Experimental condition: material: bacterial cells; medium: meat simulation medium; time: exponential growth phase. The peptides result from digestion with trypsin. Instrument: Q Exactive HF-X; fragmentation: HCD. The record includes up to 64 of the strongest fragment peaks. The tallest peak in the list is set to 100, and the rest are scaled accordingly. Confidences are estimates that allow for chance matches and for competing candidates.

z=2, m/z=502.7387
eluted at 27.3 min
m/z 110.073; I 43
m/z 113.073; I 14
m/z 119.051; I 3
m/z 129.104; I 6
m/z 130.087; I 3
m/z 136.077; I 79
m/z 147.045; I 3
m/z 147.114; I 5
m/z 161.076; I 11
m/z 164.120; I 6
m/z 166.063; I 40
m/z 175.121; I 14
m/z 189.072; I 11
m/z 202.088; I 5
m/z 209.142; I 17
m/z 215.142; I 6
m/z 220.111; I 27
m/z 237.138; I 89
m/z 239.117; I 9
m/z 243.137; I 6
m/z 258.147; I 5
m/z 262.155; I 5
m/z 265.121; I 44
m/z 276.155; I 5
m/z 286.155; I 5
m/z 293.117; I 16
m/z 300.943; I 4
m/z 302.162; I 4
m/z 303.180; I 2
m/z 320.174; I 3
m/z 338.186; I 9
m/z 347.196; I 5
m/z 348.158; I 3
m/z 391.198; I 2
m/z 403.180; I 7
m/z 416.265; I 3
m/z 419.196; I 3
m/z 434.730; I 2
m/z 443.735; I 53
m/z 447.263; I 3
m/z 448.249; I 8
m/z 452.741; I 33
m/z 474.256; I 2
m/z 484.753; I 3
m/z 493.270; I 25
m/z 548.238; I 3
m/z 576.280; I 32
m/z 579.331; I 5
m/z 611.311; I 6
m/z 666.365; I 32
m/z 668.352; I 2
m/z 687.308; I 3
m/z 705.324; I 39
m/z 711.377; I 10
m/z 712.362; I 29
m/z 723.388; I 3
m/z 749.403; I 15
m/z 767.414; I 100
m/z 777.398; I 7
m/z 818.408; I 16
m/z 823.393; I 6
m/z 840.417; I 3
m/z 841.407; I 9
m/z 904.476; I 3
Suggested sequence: YETYTAQ[Deamidated]K
Probability correct: 99%
Theoretical neutral mass: 1003.4498 Da | Mass error: +12.9 ppm | Share of listed intensity explained: 23% | Bond coverage: 7 of 7 | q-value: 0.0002 | Observed mass: 1003.463 Da | Order not shown by the fragments: none
Ion assignments:
136.077,imm Y
265.121,a2
712.362,y6
293.117,b2
841.407,y7
448.249,y4
611.311,y5
823.393,y7-H2O
129.104,y1-H2O
347.196,y3
147.114,y1
258.147,y2-H2O
276.155,y2
130.087,y1-NH3